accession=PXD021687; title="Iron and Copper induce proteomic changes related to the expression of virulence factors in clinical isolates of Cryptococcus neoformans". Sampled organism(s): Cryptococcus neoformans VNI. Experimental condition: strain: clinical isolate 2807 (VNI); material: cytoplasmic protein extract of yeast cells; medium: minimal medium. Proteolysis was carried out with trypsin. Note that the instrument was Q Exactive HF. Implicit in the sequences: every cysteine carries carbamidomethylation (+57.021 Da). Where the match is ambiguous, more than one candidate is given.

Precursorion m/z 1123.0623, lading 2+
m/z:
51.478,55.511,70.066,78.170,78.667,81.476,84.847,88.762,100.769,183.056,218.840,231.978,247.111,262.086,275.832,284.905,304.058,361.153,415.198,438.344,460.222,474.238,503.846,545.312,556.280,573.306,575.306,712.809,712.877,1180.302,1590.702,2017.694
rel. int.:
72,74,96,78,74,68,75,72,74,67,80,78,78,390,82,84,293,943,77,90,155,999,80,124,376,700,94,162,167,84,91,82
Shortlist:
  M(+15.99)NVLVPTVFAQPNFFDAYR (uncertain)
Observed mass: 2244.110 Da
Peak annotations: 70.066 [Imm-P] | 262.086 [b2] | 361.153 [b3] | 474.238 [b4] | 545.312 [a5] | 556.280 [b5-NH3] | 573.306 [b5]